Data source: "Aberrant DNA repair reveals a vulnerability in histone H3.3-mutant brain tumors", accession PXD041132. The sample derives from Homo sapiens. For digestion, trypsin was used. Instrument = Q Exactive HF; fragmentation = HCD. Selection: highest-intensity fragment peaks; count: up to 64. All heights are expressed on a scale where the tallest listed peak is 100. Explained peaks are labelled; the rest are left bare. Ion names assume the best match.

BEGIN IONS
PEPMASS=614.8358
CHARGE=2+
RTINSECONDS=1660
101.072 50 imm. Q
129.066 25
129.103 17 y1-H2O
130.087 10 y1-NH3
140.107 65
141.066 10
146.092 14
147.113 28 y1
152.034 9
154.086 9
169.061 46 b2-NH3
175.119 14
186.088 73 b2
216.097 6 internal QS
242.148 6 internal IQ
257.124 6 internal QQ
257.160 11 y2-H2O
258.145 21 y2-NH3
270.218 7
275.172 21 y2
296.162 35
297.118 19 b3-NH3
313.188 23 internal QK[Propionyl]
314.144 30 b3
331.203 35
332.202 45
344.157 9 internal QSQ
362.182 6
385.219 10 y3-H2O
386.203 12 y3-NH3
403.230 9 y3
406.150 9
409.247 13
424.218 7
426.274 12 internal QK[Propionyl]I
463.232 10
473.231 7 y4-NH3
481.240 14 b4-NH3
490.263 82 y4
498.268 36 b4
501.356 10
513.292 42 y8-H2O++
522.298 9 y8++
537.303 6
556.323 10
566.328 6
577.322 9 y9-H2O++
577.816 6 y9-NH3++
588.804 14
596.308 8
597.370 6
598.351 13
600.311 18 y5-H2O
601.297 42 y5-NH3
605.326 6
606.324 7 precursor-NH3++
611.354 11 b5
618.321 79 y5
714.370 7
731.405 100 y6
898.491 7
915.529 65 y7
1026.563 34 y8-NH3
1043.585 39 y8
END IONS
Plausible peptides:
1. GQQK[Propionyl]IQSQQK - highly likely
Chemical formula: C51H89N17O18 | Theoretical neutral mass: 1227.6571 Da | Precursor error: -0.1 ppm | Explained intensity: 72% | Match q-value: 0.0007 | Source protein: Zinc finger protein 706 (ZNF706, Q9Y5V0) | Residues: 4-13 | Organism: Homo sapiens